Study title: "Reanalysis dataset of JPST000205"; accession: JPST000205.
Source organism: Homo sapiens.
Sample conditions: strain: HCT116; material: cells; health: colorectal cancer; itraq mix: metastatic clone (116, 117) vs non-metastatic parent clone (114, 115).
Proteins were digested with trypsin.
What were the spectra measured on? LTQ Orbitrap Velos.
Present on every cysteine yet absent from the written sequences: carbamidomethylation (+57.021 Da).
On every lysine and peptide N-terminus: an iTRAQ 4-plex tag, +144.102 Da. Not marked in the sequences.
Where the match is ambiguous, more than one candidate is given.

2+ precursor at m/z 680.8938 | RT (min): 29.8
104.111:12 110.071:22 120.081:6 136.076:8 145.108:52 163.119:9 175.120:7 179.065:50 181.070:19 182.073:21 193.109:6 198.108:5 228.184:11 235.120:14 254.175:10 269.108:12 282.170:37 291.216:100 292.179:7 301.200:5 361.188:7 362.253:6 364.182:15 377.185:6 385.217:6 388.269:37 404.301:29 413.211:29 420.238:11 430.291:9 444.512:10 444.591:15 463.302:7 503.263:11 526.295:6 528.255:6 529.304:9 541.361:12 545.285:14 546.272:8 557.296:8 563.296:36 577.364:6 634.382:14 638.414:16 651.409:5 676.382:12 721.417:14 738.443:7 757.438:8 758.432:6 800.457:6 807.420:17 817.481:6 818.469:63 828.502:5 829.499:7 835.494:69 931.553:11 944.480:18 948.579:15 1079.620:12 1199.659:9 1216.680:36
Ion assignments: y1 +K (291.216) | y4 +GFR (651.409) | y5 +S (738.443) | y6 +P (835.494) | y7 +L (948.579) | y8 +M (1079.620) | b1 +H (282.170) | b2 +M (413.211) | b3 +L (526.295) | y2-NH3 (430.291) | y3-NH3 (577.364) | y4-NH3 (634.382) | y5-NH3 (721.417) | y6-H2O (817.481) | y6-NH3 (818.469) | y7-NH3 (931.553) | a1 (254.175) | a2 (385.217) | internal PSGFR (545.285) | imm(H) (110.071) | imm(F) (120.081) | tag ion (145.108)
Peptide call: HMLPSGFRK (99%)
Chemical formula: C56[13C]6H101N17[15N]2O13S; Monoisotopic mass: 1359.7689 Da; Mass error: +3.0 ppm; Share of listed intensity explained: 48%; Bond coverage: 6 of 8; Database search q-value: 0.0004; Measured neutral mass: 1359.773 Da; Order taken from the database: G6-R8